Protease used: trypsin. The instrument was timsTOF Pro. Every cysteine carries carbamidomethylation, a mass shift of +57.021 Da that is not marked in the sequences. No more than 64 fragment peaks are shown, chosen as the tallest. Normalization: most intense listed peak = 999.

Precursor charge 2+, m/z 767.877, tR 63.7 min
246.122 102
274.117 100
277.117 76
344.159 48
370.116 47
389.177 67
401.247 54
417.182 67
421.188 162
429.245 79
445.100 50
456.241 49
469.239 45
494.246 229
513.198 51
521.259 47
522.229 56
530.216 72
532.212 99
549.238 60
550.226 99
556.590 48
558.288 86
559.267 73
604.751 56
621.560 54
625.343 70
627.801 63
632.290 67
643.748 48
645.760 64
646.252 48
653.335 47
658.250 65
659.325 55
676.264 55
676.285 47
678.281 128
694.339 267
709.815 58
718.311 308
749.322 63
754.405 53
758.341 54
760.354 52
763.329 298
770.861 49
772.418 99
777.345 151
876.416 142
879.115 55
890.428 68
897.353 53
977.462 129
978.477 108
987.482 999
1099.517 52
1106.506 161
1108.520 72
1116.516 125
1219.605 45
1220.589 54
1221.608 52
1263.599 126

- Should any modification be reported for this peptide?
  The answer is no.

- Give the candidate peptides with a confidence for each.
  FPALETLMLDDNR
ID confidence: 99%
Other possibilities: none

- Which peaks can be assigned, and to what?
  632.290 y5 | 763.329 y6 | 876.416 y7 | 977.462 y8 | 1106.506 y9 | 694.339 y12 2+ | 429.245 b4 | 558.288 b5 | 772.418 b7 | 754.405 b7-H2O
Apparently also in the isolation window: SWFEPLVEDMQR (2+), giving 274.117 b2 | 549.238 y4 | 550.226 b4 | 678.281 y5 | 760.354 b6 | 777.345 y6 | 890.428 y7 | 987.482 y8 | 1263.599 y10